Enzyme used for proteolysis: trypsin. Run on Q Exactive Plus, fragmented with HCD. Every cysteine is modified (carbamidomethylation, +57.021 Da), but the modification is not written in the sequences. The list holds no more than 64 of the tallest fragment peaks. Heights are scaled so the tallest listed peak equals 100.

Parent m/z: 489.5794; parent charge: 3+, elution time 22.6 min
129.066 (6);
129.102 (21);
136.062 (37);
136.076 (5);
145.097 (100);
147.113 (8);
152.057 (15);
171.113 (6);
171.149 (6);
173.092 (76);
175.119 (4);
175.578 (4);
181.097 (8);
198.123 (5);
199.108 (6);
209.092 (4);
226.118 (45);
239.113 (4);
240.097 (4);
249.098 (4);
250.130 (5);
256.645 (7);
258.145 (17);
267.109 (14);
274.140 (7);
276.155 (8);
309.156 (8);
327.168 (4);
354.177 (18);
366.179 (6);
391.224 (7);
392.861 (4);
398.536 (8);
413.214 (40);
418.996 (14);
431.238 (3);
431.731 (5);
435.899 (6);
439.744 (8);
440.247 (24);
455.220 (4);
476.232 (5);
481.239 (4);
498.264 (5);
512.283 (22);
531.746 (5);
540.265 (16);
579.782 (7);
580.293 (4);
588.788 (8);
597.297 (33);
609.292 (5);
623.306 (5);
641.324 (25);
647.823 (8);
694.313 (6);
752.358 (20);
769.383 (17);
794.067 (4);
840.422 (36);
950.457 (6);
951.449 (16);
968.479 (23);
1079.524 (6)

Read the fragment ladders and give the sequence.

The precursor ion (m/z 489.5794, charge 3+) has a neutral mass of 1465.716 Da.

y series from the C-terminal end, starting value H2O + H+ (19.018):
y1 147.113: +128.095 = K
y2 276.155: +129.042 = E
y3 413.214: +137.059 = H
y4 512.283: +99.069 = V
y5 641.324: +129.041 = E
y6 769.383: +128.059 = Q
y7 840.422: +71.039 = A
y8 968.479: +128.057 = Q
Difference between MH+ and the last y ion: 498.24 = a gap that this step does not resolve

b-ion series, N-terminus onward, starting at 1.007 (a proton):
b2 173.092: +172.085 = a gap that may be A + T (this step gives no order)
b3 274.140: +101.048 = T

Joining the ladders at b 274.140 and y 968.479: 225.11 = a gap that may be P + Q (this step gives no order)

Combined: [172.085 Da]T[225.11 Da]QAQEVHEK. These steps give only the mass of each gap.

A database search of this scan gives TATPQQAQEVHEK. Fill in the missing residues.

- TA: calculated 172.085, observed 172.085
- PQ: calculated 225.111, observed 225.11
Peptide mass: 1465.716 Da (calculated).

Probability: 99%
Peak identities: y1-H2O at 129.102, a2 at 145.097, y1 at 147.113, TP-CO internal at 171.113, b2 at 173.092, TP-H2O internal at 181.097, PQ-CO internal at 198.123, TP internal at 199.108, PQ internal at 226.118, HE-CO internal at 239.113, HE-H2O internal at 249.098, y4(2+) at 256.645, y2-H2O at 258.145, HE internal at 267.109, b3 at 274.140, y2 at 276.155, TPQ-H2O internal at 309.156, TPQ internal at 327.168, PQQ internal at 354.177, EVH internal at 366.179, y10(3+) at 398.536, y3 at 413.214, y8-NH3(2+) at 476.232, b5-H2O at 481.239, y4 at 512.283, y9-NH3(2+) at 540.265, y10-NH3(2+) at 588.788, y10(2+) at 597.297, y5 at 641.324, y11(2+) at 647.823, y6-NH3 at 752.358, y6 at 769.383, y7 at 840.422, y8-NH3 at 951.449, y8 at 968.479